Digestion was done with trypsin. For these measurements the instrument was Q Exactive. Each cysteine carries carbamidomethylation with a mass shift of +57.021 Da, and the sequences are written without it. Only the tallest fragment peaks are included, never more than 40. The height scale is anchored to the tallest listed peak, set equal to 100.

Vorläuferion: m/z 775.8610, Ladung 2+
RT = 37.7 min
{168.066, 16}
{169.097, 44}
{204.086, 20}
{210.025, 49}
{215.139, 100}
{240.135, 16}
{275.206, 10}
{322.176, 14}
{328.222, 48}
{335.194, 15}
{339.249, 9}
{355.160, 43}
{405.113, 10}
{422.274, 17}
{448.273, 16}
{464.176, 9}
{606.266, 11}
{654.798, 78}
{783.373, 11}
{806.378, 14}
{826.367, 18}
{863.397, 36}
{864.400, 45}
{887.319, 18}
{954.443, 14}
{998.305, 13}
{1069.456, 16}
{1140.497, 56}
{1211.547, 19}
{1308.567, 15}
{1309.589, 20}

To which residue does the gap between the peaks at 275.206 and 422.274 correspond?
Here the gap is 147.068, a match for phenylalanine (F) with its residue mass of 147.068.

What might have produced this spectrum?
ELPAADQCEDFKK
Probability: 99%
Runners-up: -

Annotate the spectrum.
169.10 internal PA, 215.14 a2, 240.14 internal PAA, 275.21 y2, 322.18 b3-18, 355.16 internal PAAD, 422.27 y3, 606.27 y10^2, 654.80 y11^2, 826.37 y6, 954.44 y7, 1069.46 y8, 1140.50 y9, 1211.55 y10, 1308.57 y11

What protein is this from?
Albumin 1 (alb1, P21848), residues 135 to 147 (shared; other genes: 1).

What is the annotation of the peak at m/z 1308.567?
Ion y11 is the peak at m/z 1308.567: the last 11 residues (PAADQCEDFKK), charge 1+.

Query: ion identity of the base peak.
m/z: 215.139 | Ion: a2 | Description: the first 2 residues (EL), charge 1+, minus CO

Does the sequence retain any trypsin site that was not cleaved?
1 missed: after K12.